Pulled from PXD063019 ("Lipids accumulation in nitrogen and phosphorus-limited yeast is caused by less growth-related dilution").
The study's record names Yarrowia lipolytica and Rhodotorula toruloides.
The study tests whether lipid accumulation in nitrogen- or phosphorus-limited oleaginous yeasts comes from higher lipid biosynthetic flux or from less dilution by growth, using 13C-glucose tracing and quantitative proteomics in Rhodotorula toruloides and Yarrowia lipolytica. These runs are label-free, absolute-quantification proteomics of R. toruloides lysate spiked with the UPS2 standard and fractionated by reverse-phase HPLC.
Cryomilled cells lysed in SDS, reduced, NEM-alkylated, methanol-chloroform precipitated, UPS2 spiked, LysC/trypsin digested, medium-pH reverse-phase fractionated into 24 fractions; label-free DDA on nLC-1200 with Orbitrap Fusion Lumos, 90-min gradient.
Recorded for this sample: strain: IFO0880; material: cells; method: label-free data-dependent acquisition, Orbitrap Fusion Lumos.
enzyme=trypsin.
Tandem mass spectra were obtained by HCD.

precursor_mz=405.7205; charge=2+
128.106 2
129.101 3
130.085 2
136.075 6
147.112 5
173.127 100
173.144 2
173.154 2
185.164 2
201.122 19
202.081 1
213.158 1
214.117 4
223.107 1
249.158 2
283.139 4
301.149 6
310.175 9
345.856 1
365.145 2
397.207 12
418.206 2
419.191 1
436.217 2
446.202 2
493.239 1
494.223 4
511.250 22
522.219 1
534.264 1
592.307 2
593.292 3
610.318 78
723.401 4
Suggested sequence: SLVNSYK
Probability: 99%
Calculated monoisotopic mass: 809.4283 Da | Mass error: -2.3 ppm | Explained intensity: 94% | Cleavages seen: 6 of 6 | Order taken from the database: none
Fragment matches: 129.101 [y_1-H2O], 130.085 [y_1-NH3], 136.075 [imm Y], 147.112 [y_1], 173.127 [a_2], 185.164 [int LV-CO], 201.122 [b_2], 202.081 [int NS], 213.158 [int LV], 214.117 [int VN], 283.139 [int VNS-H2O], 301.149 [int VNS], 310.175 [y_2], 365.145 [int NSY], 397.207 [y_3], 493.239 [y_4-H2O], 494.223 [y_4-NH3], 511.250 [y_4], 592.307 [y_5-H2O], 593.292 [y_5-NH3], 610.318 [y_5], 723.401 [y_6]